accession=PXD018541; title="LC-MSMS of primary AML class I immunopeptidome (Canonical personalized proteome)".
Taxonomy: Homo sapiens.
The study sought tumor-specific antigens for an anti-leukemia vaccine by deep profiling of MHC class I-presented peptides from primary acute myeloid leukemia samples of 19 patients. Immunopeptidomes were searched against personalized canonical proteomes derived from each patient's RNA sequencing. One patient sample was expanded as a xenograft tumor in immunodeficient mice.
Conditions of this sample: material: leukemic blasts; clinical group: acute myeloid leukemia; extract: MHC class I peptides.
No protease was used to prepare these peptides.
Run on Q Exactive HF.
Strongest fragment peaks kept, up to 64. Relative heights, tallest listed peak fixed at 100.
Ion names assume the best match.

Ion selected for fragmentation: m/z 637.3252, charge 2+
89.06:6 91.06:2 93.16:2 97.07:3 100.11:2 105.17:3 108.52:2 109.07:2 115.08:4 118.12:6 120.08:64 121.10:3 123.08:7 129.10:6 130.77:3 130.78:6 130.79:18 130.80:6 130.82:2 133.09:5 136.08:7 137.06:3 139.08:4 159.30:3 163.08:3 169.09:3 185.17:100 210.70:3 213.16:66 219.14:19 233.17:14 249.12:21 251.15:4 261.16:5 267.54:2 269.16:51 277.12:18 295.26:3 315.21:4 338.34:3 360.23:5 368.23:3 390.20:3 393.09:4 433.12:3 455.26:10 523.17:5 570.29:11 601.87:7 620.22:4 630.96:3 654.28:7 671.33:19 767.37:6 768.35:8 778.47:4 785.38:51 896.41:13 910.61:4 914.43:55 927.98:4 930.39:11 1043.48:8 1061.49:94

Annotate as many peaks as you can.
y2+ 269.16, y3+ 368.23, y4+ 455.26, y5+ 570.29, y6+ 671.33, y7+ 785.38, y8+ 914.43, y9+ 1061.49, b2+ 213.16, b3+ 360.23, y2-H2O+ 251.15, y7-H2O+ 767.37, y7-NH3+ 768.35, y8-H2O+ 896.41, y9-H2O+ 1043.48, a2+ 185.17, int(LF-CO) 233.17, int(FE-CO) 249.12, int(LF) 261.16, int(FE) 277.12, int(LFE) 390.20, imm. F 120.08

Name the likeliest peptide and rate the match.
* VLFENTDSVHL, probability 0.99

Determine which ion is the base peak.
m/z 185.17 is labelled a2+, which refers to the first 2 residues (VL), charge 1+, minus CO.

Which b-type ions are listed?
b2 and b3.